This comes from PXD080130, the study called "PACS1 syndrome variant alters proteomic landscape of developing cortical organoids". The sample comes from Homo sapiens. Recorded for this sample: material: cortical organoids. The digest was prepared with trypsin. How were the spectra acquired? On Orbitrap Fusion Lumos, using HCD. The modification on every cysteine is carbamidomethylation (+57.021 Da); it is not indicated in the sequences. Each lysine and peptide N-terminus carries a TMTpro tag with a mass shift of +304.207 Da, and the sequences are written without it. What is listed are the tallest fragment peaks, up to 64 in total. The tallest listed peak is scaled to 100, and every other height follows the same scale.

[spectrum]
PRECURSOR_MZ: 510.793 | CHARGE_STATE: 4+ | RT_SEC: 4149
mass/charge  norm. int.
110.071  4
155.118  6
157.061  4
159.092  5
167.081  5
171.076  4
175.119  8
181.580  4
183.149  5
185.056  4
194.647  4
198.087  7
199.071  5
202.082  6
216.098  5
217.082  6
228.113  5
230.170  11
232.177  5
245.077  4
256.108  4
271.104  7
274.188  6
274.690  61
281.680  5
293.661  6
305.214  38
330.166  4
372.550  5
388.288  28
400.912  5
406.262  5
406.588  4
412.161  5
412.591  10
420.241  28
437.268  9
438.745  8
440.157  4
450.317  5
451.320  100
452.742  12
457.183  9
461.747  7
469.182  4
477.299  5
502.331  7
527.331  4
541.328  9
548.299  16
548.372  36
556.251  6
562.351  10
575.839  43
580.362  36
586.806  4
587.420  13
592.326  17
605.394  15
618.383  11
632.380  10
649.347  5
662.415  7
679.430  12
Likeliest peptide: DQTKS(+79.97)IVEK 98%
Chemical formula: C68[13C]21H154N15[15N]6O29P
Calculated monoisotopic mass: 2039.1486 Da
Matched intensity: 42%
Taxon: Homo sapiens
Precursor neutral mass: 2039.143 Da
Residues whose order the peaks leave open: S5-I6
Fragment annotation: 451.320 -> y1, 580.362 -> y2, 679.430 -> y3, 420.241 -> b1, 548.299 -> b2, 649.347 -> b3, 541.328 -> b4++, 562.351 -> y2-H2O, 281.680 -> y2-H2O++, 575.839 -> b5-H3PO4++, 632.380 -> b6-H3PO4++, 662.415 -> int. QTK, 305.214 -> whole tag